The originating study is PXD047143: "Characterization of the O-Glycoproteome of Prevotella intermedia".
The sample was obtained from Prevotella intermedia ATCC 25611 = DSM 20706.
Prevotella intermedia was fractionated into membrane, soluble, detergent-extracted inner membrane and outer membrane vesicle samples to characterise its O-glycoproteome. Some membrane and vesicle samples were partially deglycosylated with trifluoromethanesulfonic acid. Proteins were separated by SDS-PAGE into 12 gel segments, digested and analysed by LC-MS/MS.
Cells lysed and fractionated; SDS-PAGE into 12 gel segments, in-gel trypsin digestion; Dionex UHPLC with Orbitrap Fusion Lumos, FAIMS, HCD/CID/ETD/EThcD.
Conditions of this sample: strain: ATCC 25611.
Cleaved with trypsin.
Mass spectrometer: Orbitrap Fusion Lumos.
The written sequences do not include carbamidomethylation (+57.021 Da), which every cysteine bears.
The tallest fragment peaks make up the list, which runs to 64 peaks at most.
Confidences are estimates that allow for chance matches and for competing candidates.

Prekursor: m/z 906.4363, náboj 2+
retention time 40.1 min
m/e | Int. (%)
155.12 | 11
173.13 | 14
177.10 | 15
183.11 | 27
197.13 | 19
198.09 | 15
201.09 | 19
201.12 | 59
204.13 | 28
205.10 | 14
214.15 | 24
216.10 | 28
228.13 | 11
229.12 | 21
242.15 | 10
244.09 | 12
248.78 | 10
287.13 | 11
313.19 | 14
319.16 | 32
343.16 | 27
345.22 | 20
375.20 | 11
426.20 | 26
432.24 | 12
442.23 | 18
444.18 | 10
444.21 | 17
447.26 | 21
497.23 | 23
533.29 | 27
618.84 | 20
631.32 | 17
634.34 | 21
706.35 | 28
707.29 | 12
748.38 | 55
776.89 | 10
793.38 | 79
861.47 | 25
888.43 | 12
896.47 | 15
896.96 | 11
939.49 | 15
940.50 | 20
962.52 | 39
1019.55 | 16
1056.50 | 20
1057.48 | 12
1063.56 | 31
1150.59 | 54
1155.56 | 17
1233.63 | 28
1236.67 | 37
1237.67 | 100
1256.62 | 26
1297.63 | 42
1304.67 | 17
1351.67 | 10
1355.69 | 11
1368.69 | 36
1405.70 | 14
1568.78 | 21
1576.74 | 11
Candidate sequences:
#1 DINTAM[Oxidation]STTLNTTLDGK 50%
#2 DINTAM[Oxidation]STTINTTLDGK 50%
Precursor neutral mass: 1810.858 Da
Matched peaks for the first candidate: a2 = 201.12, y2 = 204.13, b2 = 229.12, internal-NTA = 287.13, y3 = 319.16, b3 = 343.16, b4-H2O = 426.20, y4 = 432.24, b4 = 444.21, b5-H2O = 497.23, y5 = 533.29, y6 = 634.34, y7 = 748.38, y8 = 861.47, y9 = 962.52, y10 = 1063.56, y11 = 1150.59, y12-CH4SO = 1233.63, y12 = 1297.63, y13-CH4SO = 1304.67
Another precursor seems to contribute: QIAEMPSITHGIADVAR, charge 2, m/z 904.97; its peaks: b2 = 242.15, b3 = 313.19, y3 = 345.22, b4 = 442.23, y9 = 939.49, y12 = 1236.67